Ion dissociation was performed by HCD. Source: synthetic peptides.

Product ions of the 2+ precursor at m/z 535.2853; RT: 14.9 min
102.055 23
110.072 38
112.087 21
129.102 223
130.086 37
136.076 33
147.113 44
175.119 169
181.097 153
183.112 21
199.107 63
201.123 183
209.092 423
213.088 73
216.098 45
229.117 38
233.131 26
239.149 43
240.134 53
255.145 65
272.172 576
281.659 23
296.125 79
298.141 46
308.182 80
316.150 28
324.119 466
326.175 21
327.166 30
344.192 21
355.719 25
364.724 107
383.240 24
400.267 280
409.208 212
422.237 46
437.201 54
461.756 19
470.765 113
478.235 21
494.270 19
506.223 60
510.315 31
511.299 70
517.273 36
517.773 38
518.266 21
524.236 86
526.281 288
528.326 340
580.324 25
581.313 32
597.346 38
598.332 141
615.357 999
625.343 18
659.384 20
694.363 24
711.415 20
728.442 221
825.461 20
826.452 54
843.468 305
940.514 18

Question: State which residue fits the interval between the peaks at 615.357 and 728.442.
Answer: The step is 113.085; leucine or isoleucine (L/I) has residue mass 113.084 and matches it.

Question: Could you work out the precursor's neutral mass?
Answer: It is 1068.556 Da, since (m/z − 1.00728) × 2 gives that value.

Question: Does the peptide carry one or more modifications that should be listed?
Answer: No.

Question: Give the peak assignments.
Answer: a1 (102.055), immonium R-NH3 (112.087), y1 (175.119), int. LS-H2O (183.112), a2 (199.107), int. LS (201.123), b2-H2O (209.092), int. PD (213.088), int. SQ (216.098), int. DL (229.117), y2-NH3 (255.145), y2 (272.172), int. DLS-H2O (298.141), y5++ (308.182), int. DLS (316.150), b3-H2O (324.119), int. SQK (344.192), y6-H2O++ (355.719), y6++ (364.724), y3-NH3 (383.240), y3 (400.267), y7++ (422.237), b4-H2O (437.201), y8-H2O++ (461.756), y8++ (470.765), y4-H2O (510.315), y4-NH3 (511.299), b5-H2O (524.236), parent-H2O++ (526.281), y4 (528.326), y5-H2O (597.346), y5-NH3 (598.332), y5 (615.357), y6-NH3 (711.415), y6 (728.442), y7-H2O (825.461), y7 (843.468), y8 (940.514)

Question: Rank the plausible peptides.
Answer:
* EPDLSQKPR, probability 0.99

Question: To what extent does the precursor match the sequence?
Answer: The calculated m/z is 535.2855, so the error is -0.3 ppm.

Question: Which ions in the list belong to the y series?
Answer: y1, y2, y3, y4, y5, y6, y7 and y8.

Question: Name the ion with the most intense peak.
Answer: m/z 615.357 is assigned as y5, that is, the last 5 residues (SQKPR), charge 1+.